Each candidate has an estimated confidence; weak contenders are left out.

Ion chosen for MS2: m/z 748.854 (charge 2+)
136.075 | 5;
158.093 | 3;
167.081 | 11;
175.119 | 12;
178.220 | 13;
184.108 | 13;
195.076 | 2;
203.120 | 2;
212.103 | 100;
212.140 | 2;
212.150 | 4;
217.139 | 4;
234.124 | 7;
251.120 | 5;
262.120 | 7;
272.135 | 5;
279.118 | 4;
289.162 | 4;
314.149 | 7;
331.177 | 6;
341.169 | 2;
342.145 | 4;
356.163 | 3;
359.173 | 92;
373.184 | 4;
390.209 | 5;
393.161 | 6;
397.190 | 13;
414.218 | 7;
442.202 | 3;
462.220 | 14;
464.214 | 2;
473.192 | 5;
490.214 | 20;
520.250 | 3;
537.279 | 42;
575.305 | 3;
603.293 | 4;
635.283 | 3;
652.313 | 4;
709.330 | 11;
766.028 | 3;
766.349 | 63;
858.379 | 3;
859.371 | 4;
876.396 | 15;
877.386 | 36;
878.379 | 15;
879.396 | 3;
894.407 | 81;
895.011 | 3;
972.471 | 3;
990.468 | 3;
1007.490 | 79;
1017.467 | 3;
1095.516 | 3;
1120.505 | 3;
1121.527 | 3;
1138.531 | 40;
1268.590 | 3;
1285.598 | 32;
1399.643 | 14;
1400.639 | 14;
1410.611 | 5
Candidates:
1. PNFMIQGGDFTNR, very high, 99%
Formula: C65H97N19O20S | Calculated mass: 1495.6878 Da | Cleavages seen: 11 of 12 | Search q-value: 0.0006 | Measured neutral mass: 1495.693 Da | Specificity: one end was not made by the enzyme | Order taken from the database: G8-D9
Peak annotations:
158.093	y1-NH3
175.119	y1
184.108	a2
195.076	b2-NH3
212.103	b2
234.124	NF-CO internal
251.120	FM-CO internal
262.120	NF internal
272.135	y2-NH3
279.118	FM internal
289.162	y2
331.177	a3
342.145	b3-NH3
359.173	b3
373.184	y3-NH3
390.209	y3
393.161	NFM internal
462.220	a4
490.214	b4
520.250	y4-NH3
537.279	y4
575.305	a5
603.293	b5
635.283	y5-NH3
709.330	y6
766.349	y7
876.396	y8-H2O
877.386	y8-NH3
894.407	y8
990.468	y9-NH3
1007.490	y9
1138.531	y10
1285.598	y11
1399.643	y12
1400.639	y12 13C

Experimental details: Species of origin: Pyropia haitanensis. Sample conditions: material: thalli; treatment: desiccation to 5% relative water content. Cleaved with trypsin. The instrument in this experiment was Orbitrap Fusion Lumos; ions were fragmented by HCD.